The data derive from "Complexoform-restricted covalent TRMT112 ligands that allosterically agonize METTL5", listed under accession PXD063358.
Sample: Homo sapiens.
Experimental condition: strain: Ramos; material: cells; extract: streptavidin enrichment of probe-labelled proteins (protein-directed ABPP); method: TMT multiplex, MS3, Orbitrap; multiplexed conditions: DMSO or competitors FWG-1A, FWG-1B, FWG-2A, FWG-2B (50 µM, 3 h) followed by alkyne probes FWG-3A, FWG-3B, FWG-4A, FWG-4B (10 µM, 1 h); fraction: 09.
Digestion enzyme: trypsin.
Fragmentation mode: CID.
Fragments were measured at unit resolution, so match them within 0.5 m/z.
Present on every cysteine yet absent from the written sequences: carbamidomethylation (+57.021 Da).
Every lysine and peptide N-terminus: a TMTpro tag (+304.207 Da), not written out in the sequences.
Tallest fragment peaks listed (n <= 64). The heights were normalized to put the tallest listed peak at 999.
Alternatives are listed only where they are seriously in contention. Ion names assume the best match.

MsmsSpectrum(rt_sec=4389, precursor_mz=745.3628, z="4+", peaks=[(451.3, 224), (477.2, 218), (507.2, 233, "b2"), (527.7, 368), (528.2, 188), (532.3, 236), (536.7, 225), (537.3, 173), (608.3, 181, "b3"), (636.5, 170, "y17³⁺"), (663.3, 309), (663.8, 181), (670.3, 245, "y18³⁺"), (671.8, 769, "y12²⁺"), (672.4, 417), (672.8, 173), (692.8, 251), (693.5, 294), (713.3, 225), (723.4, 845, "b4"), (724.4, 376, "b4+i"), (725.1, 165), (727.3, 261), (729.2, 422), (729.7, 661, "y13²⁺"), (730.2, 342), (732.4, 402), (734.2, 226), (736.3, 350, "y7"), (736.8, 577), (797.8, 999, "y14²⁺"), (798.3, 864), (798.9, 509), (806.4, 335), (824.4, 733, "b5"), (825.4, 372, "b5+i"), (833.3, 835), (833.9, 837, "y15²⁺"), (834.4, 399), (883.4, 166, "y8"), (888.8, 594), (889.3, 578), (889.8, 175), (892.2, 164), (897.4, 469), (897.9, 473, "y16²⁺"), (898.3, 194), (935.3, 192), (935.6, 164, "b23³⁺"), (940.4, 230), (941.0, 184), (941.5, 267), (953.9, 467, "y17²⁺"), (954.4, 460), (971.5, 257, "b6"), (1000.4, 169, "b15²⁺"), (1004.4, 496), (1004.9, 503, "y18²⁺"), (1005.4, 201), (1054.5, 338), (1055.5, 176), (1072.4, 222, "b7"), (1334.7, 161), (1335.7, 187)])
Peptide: AMTDTFTLQAHDQFSPFSSSSGRR 99%
Chemical formula: C122[13C]7H197N35[15N]2O42S
Backbone bonds with an ion: 15 of 23
From protein: Methylcrotonoyl-CoA carboxylase subunit alpha, mitochondrial (MCCC1, Q96RQ3)
Species: Homo sapiens
Stretches of unproven order: A1-M2, Q13-S15, S18-R23